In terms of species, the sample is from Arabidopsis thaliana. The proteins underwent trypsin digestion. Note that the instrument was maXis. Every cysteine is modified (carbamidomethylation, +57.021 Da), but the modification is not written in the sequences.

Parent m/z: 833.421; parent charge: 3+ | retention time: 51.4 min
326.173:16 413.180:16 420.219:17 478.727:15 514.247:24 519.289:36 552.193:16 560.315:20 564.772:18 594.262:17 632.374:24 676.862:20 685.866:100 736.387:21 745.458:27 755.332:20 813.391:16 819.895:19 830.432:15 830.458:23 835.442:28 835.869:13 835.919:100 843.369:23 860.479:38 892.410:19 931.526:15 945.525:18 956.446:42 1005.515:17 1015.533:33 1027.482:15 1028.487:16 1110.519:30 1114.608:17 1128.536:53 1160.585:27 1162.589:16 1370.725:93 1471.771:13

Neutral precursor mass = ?
That works out to 2497.241 Da: (m/z − 1.00728) × 3.

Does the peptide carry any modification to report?
Yes, it bears oxidation on M5.

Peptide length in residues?
It contains 24 residues.

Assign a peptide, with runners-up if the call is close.
AHTDM[+15.9949]VTAIATPIDNADIIVSASR
Probability: 99%

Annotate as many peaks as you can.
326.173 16 PID internal
413.180 16 b8-H2O^2+
420.219 17 y4
478.727 15 b9^2+
514.247 24 b10^2+
519.289 36 y5
552.193 16 ?
560.315 20 ?
564.772 18 b11^2+
594.262 17 ?
632.374 24 y6
676.862 20 y13-H2O^2+
685.866 100 y13^2+
736.387 21 y14^2+
745.458 27 y7
755.332 20 ?
813.391 16 ?
819.895 19 b16^2+
830.432 15 ?
830.458 23 ?
835.442 28 ?
835.869 13 ?
835.919 100 ?
843.369 23 b8
860.479 38 y8
892.410 19 ?
931.526 15 y9
945.525 18 ?
956.446 42 b9
1005.515 17 ?
1015.533 33 ?
1027.482 15 b10
1028.487 16 b10 M+1
1110.519 30 b11-H2O
1114.608 17 ?
1128.536 53 b11
1160.585 27 y11
1162.589 16 b23^2+
1370.725 93 y13
1471.771 13 y14

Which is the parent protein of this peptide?
Small ribosomal subunit protein RACK1z (RACK1A, O24456), residues 13 to 36.

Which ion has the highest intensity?
The identity of the m/z 685.866 peak is y13^2+: the last 13 residues (PIDNADIIVSASR), charge 2+.

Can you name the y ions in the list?
y4, y5, y6, y7, y8, y9, y11, y13 and y14.